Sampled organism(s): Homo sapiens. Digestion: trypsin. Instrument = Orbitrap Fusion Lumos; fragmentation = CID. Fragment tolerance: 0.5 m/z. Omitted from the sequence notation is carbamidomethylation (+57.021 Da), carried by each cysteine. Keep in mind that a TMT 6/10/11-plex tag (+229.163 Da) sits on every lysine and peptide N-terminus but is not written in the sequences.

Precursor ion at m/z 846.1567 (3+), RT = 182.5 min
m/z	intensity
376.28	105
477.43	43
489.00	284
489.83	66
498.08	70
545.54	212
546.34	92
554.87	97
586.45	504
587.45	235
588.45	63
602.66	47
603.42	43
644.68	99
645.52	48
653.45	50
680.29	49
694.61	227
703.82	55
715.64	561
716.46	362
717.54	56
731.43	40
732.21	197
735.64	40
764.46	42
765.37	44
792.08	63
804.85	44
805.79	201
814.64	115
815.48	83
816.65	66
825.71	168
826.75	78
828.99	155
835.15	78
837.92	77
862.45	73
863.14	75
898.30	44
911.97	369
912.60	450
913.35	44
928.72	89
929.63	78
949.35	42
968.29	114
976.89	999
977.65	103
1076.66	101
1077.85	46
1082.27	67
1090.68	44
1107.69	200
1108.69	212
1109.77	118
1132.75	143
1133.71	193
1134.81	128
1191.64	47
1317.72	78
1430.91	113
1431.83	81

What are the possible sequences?
GHQLVETLPTVGFNVEPLK
Certainty: almost certain
Next best: none

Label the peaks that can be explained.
[(376.28, "y1"), (498.08, "b7++"), (586.45, "y3"), (587.45, "y3 isotope"), (644.68, "b10-H2O++"), (653.45, "b10++"), (715.64, "y11++ or y4"), (731.43, "b12++"), (764.46, "b5"), (814.64, "y5"), (911.97, "b15++"), (928.72, "y6"), (1090.68, "b8-NH3"), (1107.69, "b8"), (1132.75, "y8")]

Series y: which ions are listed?
y1, y3, y5, y6 and y8.